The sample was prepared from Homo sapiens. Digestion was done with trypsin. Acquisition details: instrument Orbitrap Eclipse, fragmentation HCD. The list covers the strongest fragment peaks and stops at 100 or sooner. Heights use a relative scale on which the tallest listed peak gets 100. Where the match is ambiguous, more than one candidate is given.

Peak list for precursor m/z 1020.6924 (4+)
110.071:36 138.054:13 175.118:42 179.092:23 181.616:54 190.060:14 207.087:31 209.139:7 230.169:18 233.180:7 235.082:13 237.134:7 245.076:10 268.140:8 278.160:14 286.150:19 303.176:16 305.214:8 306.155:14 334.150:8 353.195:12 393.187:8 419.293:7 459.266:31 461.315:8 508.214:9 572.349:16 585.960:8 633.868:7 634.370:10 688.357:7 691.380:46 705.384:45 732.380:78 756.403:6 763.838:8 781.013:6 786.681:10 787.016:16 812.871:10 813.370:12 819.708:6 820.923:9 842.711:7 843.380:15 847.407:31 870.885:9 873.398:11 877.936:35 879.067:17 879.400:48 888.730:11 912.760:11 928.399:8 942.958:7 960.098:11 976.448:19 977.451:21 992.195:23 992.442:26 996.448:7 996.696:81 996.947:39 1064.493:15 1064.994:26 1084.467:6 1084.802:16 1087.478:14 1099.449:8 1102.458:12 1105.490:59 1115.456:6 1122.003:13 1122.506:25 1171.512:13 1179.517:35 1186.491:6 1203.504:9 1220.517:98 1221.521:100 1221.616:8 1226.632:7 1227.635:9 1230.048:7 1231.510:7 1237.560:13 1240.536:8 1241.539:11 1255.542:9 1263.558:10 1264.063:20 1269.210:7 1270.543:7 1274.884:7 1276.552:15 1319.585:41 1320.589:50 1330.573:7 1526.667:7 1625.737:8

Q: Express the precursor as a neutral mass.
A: 4078.740 Da = 4 × (m/z − 1.00728).

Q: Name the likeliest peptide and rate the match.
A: (tmtpro)-REDK(tmtpro)EDEEDEEDDDVS(ph)HVDEEDC(cam)LGVQR
How sure: 99%
Alternatives: nothing close

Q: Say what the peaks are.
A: 1221.521 [y10+ 13C], 1220.517 [y10+], 732.380 [y6+], 1105.490 [y9+], 1320.589 [y11+ 13C], 691.380 [b6++], 705.384 [b3+], 175.118 [y1+], 1319.585 [y11+], 110.071 [Imm-H], 1179.517 [b14++], 877.936 [b9++], 459.266 [y4+], 847.407 [y7+], 1064.994 [b12++ 13C], 1122.506 [b13++ 13C], 977.451 [y8+ 13C], 1264.063 [b16-H3PO4++ 13C], 976.448 [y8+], 286.150 [y2-NH3+], 787.016 [b14+++ 13C], 303.176 [y2+], 572.349 [y5+], 1064.493 [b12++], 1087.478 [y9-H2O+], 1122.003 [b13++], 813.370 [y14-H3PO4++ 13C], 353.195 [b3++], 1263.558 [b16-H3PO4++], 812.871 [y14-H3PO4++], 245.076 [int ED], 786.681 [b14+++], 634.370 [b5++ 13C], 305.214 [tag ion], 461.315 [b1+], 209.139 [int HV-CO], 633.868 [b5++], 237.134 [int HV], 688.357 [b3-NH3+], 819.708 [b15+++]